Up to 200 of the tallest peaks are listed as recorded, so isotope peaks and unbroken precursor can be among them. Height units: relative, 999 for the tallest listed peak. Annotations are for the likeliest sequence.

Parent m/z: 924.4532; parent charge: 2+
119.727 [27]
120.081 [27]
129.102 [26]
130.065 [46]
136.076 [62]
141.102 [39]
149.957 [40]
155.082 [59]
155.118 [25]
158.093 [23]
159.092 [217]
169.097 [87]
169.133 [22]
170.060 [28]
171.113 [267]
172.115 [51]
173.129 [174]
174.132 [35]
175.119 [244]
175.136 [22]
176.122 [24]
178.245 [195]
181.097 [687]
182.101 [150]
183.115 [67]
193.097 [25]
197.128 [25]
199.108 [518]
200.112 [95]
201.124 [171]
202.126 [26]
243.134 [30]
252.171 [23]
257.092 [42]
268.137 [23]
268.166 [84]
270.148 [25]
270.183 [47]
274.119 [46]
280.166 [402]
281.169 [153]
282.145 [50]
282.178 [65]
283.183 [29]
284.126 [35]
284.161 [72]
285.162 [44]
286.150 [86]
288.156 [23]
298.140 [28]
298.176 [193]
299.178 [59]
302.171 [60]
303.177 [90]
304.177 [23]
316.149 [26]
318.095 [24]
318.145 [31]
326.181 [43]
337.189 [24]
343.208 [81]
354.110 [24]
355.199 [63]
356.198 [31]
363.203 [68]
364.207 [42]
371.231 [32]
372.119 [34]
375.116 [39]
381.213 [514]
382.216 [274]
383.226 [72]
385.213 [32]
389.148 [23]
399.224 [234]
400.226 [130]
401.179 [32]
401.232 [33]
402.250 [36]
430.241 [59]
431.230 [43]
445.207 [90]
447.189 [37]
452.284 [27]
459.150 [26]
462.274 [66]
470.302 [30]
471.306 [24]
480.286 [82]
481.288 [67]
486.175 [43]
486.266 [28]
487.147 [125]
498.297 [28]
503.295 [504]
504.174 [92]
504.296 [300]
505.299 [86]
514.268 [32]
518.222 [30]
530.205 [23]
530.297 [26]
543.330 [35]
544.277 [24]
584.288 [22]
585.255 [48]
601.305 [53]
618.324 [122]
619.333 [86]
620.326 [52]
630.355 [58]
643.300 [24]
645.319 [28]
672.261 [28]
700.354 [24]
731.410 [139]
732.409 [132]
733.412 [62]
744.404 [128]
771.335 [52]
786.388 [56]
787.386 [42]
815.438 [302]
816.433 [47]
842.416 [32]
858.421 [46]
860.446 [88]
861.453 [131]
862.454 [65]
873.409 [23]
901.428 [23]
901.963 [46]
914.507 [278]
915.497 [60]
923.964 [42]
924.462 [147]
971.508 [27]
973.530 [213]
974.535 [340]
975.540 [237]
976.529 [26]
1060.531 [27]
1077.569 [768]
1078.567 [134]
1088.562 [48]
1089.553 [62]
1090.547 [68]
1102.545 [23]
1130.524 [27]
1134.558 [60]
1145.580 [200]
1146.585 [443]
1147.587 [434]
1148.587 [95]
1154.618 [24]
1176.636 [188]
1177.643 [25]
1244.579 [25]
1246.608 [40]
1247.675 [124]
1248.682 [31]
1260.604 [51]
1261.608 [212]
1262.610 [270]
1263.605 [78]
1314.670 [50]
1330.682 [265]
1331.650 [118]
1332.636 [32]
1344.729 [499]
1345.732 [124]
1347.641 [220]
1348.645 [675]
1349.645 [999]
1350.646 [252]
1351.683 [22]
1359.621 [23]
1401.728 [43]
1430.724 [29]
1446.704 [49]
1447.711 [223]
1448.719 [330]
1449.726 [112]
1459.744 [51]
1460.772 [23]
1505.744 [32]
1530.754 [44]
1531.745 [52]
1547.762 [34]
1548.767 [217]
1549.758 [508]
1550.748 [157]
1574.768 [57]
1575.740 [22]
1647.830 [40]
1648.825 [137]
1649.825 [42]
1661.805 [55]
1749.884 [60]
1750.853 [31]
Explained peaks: Y immonium at 136.08; y1-NH3 at 158.09; W immonium at 159.09; y1 at 175.12; y1 M+1 at 176.12; PAV internal at 268.17; b2 at 274.12; LSP-H2O internal at 280.17; LSP-H2O internal M+1 at 281.17; DPA internal at 284.13; SLS internal at 288.16; LSP internal at 298.18; LSP internal M+1 at 299.18; SDD internal at 318.10; y3-NH3 at 326.18; y3 at 343.21; b3 at 389.15; y8-H2O^2 at 399.22; y4 at 430.24; PAVY internal at 431.23; b4 at 504.17; PAVYV internal at 530.30; y5 at 543.33; y6 at 630.36; b6 at 672.26; y7 at 744.40; b7 at 771.34; y8 at 815.44; y9 at 914.51; y10-NH3 at 1060.53; y10 at 1077.57; y10 M+1 at 1078.57; y11 at 1176.64; y11 M+1 at 1177.64; y12 at 1247.68; y12 M+1 at 1248.68; y13 at 1344.73; y13 M+1 at 1345.73; y14 at 1459.74; y15 at 1574.77; y16 at 1661.81
Best match: WSDDPAVYVANSLSPAR (firm)
Mods: none
Molecular formula: C82H122N22O27
Precursor error: +3.7 ppm
Cleavages seen: 15 of 16
Residues the ladder does not order: P15-A16

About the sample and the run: Organism: Moorella thermoacetica ATCC 39073. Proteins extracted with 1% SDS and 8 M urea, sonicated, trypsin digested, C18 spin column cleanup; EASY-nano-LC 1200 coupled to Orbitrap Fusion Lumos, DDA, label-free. Protease used: trypsin. Acquisition details: instrument Orbitrap Fusion Lumos, fragmentation HCD.